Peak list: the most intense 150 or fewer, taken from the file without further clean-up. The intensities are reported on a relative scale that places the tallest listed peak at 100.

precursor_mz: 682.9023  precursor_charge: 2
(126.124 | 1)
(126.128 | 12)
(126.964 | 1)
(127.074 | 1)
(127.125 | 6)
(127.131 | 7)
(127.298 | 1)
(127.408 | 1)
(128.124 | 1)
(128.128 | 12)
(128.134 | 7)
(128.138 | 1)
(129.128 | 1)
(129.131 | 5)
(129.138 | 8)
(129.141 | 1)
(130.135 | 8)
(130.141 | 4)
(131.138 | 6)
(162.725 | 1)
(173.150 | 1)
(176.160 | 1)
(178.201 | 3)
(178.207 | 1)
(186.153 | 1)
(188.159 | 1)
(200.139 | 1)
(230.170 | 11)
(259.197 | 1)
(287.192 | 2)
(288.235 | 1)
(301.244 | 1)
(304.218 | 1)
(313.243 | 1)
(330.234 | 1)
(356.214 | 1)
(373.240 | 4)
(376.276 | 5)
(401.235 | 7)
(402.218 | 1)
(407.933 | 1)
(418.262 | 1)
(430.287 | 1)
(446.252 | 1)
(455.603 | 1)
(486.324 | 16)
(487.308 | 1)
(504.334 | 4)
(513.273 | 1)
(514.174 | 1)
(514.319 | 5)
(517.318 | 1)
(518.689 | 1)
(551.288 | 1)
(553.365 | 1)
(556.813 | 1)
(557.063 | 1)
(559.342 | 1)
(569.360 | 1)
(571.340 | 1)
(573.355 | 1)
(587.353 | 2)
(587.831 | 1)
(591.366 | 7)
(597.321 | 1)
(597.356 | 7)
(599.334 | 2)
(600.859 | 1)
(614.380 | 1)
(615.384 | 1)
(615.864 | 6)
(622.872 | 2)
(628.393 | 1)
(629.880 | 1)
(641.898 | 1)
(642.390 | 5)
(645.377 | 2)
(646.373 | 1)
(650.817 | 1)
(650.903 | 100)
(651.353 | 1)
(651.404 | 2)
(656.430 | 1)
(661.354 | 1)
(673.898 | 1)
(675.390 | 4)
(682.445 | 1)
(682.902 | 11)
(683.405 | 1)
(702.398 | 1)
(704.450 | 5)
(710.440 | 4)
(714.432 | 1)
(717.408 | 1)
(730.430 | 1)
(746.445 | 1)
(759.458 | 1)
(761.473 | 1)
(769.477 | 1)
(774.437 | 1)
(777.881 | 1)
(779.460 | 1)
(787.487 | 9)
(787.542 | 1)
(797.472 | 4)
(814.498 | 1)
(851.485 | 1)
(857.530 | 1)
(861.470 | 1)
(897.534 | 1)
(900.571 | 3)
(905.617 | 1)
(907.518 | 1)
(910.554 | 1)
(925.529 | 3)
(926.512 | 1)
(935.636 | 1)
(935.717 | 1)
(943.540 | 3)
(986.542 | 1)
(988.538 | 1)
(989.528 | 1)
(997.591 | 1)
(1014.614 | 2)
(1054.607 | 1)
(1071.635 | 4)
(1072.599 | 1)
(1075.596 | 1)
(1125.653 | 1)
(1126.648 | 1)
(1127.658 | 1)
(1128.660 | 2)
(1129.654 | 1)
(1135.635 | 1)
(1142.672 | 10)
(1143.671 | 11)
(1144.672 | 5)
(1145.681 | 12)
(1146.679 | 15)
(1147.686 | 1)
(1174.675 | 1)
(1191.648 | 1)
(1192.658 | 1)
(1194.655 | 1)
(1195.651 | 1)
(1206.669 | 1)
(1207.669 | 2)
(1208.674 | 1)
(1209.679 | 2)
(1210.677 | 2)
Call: (+229.16)-GNIM(+15.99)LSQK(+229.16)
Confidence in the match: 99%
Mods: a TMT 6/10/11-plex tag on the N-terminus, oxidation on M4 and a TMT 6/10/11-plex tag on K8
Monoisotopic mass: 1363.7899 Da
Error: +0.1 ppm
Explained intensity: 68%
Bonds covered: 7 of 7
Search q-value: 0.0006
Source protein: Peroxisomal multifunctional enzyme type 2 (Hsd17b4, P51660)
Species: Mus musculus
Precursor neutral mass: 1363.790 Da
Order not shown by the fragments: none
Fragment ions: 650.903 = precursor-CH4SO++, 486.324 = a3, 126.128 = tag reporter, 128.128 = tag reporter, 230.170 = intact tag, 682.902 = precursor++, 787.487 = y5-CH4SO, 129.138 = tag reporter, 130.135 = tag reporter, 127.131 = tag reporter, 128.134 = tag reporter, 591.366 = y3, 401.235 = b2, 597.356 = b4-CH4SO, 131.138 = tag reporter, 127.125 = tag reporter, 514.319 = b3, 704.450 = y4, 376.276 = y1, 129.131 = tag reporter, 373.240 = a2, 710.440 = b5-CH4SO, 797.472 = b6-CH4SO, 130.141 = tag reporter, 504.334 = y2, 925.529 = b7-CH4SO, 900.571 = y6-CH4SO, 287.192 = b1, 651.404 = precursor-CH4SO++ isotope, 1014.614 = y7-CH4SO, 661.354 = b4, 259.197 = a1, 774.437 = b5, 746.445 = a5, 861.470 = b6, 673.898 = precursor-H2O++, 989.528 = b7, 851.485 = y5, 487.308 = y2-NH3, 573.355 = y3-H2O, 128.124 = tag reporter, 129.141 = tag reporter, 683.405 = precursor++ isotope, 129.128 = tag reporter, 128.138 = tag reporter, 126.124 = tag reporter

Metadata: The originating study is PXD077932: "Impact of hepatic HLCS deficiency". The sample is from Mus musculus. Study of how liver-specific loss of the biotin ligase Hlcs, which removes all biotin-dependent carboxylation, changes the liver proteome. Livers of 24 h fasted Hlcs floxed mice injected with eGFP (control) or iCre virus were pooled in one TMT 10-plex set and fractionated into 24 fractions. Digested with trypsin. These are HCD spectra acquired on Orbitrap Fusion Lumos.